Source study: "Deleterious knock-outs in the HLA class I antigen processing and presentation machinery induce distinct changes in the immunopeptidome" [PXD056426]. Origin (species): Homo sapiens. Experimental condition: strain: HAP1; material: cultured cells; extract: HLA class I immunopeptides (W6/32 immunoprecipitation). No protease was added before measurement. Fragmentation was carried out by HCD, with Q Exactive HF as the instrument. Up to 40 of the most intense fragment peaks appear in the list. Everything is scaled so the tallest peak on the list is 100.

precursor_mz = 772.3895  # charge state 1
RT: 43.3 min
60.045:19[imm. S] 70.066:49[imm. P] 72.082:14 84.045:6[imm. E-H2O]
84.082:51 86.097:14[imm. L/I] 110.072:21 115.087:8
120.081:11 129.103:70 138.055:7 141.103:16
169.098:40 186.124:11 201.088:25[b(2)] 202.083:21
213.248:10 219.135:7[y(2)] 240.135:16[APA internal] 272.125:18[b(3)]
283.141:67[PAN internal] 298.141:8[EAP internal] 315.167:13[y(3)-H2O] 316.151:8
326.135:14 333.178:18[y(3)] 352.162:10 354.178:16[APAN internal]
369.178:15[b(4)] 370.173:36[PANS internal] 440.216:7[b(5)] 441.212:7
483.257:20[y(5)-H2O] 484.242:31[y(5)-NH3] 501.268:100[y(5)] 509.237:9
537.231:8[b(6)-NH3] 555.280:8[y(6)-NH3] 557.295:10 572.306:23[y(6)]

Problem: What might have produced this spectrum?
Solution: AEAPANSL (0.99)

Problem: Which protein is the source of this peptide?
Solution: Mitochondrial antiviral-signaling protein (MAVS, Q7Z434), residues 287 to 294.

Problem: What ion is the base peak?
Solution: Identity of m/z 501.268: y(5) - the last 5 residues (PANSL), charge 1+.

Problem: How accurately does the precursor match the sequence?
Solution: The calculated value is m/z 772.3836, and the resulting error is +7.7 ppm.